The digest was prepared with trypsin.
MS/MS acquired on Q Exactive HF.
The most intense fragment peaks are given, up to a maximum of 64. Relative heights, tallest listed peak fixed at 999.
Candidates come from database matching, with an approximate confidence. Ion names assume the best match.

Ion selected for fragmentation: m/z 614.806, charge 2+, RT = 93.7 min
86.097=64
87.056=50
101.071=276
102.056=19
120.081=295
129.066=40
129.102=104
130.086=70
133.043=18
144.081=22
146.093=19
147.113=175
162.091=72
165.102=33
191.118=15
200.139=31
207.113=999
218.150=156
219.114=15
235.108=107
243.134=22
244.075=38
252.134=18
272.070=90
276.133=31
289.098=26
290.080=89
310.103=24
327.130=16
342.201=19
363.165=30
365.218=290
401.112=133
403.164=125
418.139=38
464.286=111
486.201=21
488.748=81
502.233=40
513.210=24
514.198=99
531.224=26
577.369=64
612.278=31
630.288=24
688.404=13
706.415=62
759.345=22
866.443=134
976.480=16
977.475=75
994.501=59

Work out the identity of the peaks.
207.113 a2 | 120.081 Imm-F | 365.218 y3 | 101.071 Imm-Q | 147.113 y1 | 218.150 y2 | 866.443 y7 | 403.164 int(C[Carbamidomethyl]EL) | 464.286 y4 | 235.108 b2 | 129.102 y1-H2O | 272.070 int(C[Carbamidomethyl]E-H2O) | 290.080 int(C[Carbamidomethyl]E) | 488.748 y8-H2O^2 | 977.475 y8-NH3 | 130.086 y1-NH3 | 86.097 Imm-L/I | 577.369 y5 | 706.415 y6 | 994.501 y8 | 502.233 int(C[Carbamidomethyl]ELV) | 418.139 int(QC[Carbamidomethyl]E) | 200.139 y2-H2O | 276.133 int(FQ) | 363.165 b3 | 531.224 int(QC[Carbamidomethyl]EL) | 289.098 int(QC[Carbamidomethyl]) | 243.134 int(EL) | 342.201 int(ELV) | 102.056 Imm-E | 133.043 Imm-C(cam) | 191.118 int(FA-CO) | 219.114 int(FA) | 688.404 y6-H2O

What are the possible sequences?
SFQC[Carbamidomethyl]ELVFAK (confident)

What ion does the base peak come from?
At m/z 207.113: a2, corresponding to the first 2 residues (SF), charge 1+, minus CO.

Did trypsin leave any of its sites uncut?
No site was missed.